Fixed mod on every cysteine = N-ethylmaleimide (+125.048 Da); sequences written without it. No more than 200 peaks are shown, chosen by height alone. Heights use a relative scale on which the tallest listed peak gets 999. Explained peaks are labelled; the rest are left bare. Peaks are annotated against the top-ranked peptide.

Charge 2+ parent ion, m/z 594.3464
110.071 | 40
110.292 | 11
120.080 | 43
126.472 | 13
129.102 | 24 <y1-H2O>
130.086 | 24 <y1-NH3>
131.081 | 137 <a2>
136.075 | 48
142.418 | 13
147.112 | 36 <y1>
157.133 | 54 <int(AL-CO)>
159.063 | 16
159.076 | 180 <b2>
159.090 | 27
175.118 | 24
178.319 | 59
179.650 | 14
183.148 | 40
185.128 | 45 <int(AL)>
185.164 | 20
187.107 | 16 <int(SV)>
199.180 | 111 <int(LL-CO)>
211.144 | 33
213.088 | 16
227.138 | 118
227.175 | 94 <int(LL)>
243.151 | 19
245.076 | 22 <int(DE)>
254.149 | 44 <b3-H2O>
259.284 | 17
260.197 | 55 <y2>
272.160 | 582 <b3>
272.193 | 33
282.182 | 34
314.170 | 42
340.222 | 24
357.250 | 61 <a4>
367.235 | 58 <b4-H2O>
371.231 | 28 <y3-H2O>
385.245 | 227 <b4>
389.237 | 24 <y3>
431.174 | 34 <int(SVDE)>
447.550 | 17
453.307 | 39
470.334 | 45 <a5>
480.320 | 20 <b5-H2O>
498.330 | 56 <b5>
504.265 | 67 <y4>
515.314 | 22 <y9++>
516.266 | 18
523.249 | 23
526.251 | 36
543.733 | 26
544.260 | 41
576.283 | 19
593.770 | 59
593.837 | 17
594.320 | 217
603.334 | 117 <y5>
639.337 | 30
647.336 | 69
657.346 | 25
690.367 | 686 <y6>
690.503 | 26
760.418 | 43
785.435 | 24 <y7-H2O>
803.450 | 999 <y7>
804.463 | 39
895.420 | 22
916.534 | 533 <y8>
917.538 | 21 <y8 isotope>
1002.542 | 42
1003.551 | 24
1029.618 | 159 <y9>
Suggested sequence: SALLLSVDELK
ID confidence: 99%
PTMs: none
Explained intensity: 75%
Measured neutral mass: 1186.678 Da
Order taken from the database: S1-A2

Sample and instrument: The study's record names Yarrowia lipolytica and Rhodotorula toruloides. Recorded for this sample: strain: IFO0880; material: cells; method: label-free data-dependent acquisition, Orbitrap Fusion Lumos. Digested with trypsin. The spectra were recorded with HCD fragmentation.